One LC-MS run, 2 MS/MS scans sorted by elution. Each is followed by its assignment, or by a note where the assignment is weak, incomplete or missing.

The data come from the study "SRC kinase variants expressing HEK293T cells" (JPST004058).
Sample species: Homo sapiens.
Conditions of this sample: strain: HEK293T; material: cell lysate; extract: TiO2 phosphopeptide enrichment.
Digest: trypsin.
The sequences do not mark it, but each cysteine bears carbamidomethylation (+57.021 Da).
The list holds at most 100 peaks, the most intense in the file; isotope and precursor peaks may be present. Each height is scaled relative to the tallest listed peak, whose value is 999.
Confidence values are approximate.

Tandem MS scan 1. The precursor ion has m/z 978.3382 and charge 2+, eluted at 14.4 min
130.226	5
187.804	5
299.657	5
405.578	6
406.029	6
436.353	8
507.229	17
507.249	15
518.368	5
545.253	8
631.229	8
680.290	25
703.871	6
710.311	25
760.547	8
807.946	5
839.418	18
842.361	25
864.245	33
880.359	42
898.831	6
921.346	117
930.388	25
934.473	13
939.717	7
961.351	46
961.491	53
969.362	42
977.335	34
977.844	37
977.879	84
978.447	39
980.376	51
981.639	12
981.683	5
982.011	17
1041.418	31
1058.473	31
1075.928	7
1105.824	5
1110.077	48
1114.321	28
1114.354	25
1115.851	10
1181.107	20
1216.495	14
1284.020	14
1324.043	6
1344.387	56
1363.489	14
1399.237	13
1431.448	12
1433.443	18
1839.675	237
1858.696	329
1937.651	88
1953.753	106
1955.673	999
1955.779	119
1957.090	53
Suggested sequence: no reliable match

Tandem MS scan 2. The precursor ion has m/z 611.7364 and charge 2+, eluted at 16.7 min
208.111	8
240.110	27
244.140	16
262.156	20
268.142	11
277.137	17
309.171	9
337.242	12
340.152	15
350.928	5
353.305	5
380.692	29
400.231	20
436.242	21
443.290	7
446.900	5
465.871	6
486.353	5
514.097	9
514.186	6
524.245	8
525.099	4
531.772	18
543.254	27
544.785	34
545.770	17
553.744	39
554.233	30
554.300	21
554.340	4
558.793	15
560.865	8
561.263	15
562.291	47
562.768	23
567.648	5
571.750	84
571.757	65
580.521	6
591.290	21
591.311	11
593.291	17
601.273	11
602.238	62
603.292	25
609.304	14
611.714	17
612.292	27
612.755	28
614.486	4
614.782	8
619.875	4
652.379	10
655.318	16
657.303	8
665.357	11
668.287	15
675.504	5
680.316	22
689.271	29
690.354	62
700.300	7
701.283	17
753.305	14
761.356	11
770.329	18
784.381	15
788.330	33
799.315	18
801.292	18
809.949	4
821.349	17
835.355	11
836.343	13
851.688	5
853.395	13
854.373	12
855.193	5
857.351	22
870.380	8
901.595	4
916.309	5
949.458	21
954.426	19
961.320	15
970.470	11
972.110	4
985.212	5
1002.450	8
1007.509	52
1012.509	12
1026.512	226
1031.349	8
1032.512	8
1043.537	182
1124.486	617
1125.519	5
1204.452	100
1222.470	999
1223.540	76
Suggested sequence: [Gln->pyro-Glu]-QRS[Phospho]VSPYS[Phospho]R
P(correct): 0.75
Also possible: [Gln->pyro-Glu]-QRS[Phospho]VSPY[Phospho]SR (0.05); something unlisted (0.20)
Positional isomers that this scan does not fully resolve.
Explained peaks, taking the likeliest candidate: [(244.140, "y2-H3PO4"), (268.142, "b2"), (591.290, "y5-H3PO4"), (602.238, "y4"), (689.271, "y5"), (690.354, "y6-H3PO4"), (770.329, "y6-H2O"), (788.330, "y6"), (857.351, "y7-H3PO4"), (1222.470, "precursor")]